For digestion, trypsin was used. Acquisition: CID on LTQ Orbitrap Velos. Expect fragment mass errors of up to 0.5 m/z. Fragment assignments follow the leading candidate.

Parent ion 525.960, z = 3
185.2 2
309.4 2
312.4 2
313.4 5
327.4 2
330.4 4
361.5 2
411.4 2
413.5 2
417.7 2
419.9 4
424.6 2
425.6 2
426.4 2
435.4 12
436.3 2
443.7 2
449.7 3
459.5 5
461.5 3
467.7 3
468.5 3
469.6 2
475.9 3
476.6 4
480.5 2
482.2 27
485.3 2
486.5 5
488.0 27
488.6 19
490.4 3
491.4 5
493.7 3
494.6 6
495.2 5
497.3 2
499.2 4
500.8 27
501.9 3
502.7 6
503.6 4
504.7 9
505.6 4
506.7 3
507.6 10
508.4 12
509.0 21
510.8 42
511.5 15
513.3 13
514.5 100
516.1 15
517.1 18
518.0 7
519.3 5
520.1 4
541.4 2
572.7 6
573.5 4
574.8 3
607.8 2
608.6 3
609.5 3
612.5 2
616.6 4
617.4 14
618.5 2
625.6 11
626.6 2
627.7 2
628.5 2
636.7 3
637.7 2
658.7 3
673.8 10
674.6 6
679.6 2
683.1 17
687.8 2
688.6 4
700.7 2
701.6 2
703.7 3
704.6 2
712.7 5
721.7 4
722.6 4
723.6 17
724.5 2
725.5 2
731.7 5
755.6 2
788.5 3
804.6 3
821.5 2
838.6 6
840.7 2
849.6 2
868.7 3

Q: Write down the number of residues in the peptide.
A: 13 residues long.

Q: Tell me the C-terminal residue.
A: Lysine [K].

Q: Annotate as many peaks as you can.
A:
y12^3+ 488.0
y8^2+ 510.8
y10^2+ 625.6
y11-H2O^2+ 673.8
y11^2+ 683.1

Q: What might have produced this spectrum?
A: NPDTQWITK(+6)PVHK(+6) (99%)

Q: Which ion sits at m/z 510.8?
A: The ion y8^2+ gives the peak at m/z 510.8; it corresponds to the last 8 residues (WITKPVHK), charge 2+.

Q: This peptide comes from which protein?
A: Large ribosomal subunit protein eL15 (RPL15, P61313), residues 145 to 157.